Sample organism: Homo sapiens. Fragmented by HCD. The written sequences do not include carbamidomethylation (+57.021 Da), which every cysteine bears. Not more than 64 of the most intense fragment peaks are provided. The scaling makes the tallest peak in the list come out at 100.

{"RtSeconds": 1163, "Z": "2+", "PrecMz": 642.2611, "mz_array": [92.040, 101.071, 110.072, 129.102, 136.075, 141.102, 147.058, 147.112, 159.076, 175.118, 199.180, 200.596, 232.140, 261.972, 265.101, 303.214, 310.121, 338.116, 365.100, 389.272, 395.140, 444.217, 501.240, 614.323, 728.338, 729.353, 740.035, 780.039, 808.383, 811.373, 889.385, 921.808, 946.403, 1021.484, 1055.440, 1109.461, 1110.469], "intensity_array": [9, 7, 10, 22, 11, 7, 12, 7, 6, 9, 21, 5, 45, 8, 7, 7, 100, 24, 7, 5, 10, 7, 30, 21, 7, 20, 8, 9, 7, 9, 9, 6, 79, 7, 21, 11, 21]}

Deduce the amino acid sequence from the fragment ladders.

With a charge of 2+, the precursor at m/z 642.2611 amounts to 1282.508 Da as a neutral molecule.

y ions read from the C-terminal end; the starting point is water plus a proton (19.018):
y1 175.118: +156.100 = R
y2 232.140: +57.022 = G
y4 444.217: +212.077 = maybe D + P; order not shown
y5 501.240: +57.023 = G
y6 614.323: +113.083 = L/I
y7 729.353: +115.030 = D
y8 889.385: +160.032 = C(+57.02)
y9 946.403: +57.018 = G
y10 1109.461: +163.058 = Y
Subtract the last y ion from the whole peptide (MH+): 174.05 = maybe S + S

From a start of one proton (1.007), the b ions read from the N-terminal end:
b? 338.116: +337.109 = a gap of unknown composition
b? 395.140: +57.024 = G

Reading, N- to C-terminus: (174.05 Da)YGCDLG(212.077 Da)GR (unresolved stretches are given as masses). L = Leu or Ile.

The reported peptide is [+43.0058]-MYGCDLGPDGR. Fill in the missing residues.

[+43.0058]-M accounts for the 174.05 gap (calc. 174.046).
PD accounts for the 212.077 gap (calc. 212.080).
Calculated mass 1282.507 Da; observed 1282.508 Da.

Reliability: 0.99
Fragment ions: 136.075 immonium Y; 147.058 a1; 175.118 y1; 232.140 y2; 310.121 a2; 338.116 b2; 395.140 b3; 444.217 y4; 501.240 y5; 614.323 y6; 729.353 y7; 889.385 y8; 946.403 y9; 1109.461 y10